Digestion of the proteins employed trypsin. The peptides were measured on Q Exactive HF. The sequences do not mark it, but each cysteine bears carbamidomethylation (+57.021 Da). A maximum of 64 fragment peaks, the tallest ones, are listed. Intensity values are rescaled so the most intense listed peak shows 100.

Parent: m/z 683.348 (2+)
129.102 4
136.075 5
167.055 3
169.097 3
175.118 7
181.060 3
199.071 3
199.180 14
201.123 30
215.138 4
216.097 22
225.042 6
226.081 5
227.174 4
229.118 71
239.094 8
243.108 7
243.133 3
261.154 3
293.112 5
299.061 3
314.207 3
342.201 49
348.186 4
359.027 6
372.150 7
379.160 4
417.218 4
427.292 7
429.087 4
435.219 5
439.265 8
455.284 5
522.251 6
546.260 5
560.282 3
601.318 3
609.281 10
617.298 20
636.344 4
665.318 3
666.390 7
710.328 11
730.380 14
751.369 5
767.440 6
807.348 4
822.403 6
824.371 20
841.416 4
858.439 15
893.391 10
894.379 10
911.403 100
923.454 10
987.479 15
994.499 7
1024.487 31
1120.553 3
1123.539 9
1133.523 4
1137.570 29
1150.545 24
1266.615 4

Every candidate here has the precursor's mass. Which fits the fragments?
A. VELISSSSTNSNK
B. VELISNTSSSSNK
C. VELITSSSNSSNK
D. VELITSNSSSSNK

Best fit: B
Matched b and y ions by option: 10 for A, 14 for B, 10 for C and 12 for D.

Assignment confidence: 0.99
Interpreted peaks: 129.102 y1-18; 199.180 internal LI-28; 201.123 a2; 215.138 internal EL-28; 216.097 internal NT; 227.174 internal LI; 229.118 b2; 243.133 internal EL; 261.154 y2; 314.207 a3; 342.201 b3; 348.186 y3; 427.292 a4; 435.219 y4; 455.284 b4; 522.251 y5; 560.282 y11-18^2; 609.281 y6; 710.328 y7; 807.348 y8-17; 824.371 y8; 893.391 y9-18; 894.379 y9-17; 911.403 y9; 1024.487 y10; 1120.553 y11-17; 1137.570 y11; 1266.615 y12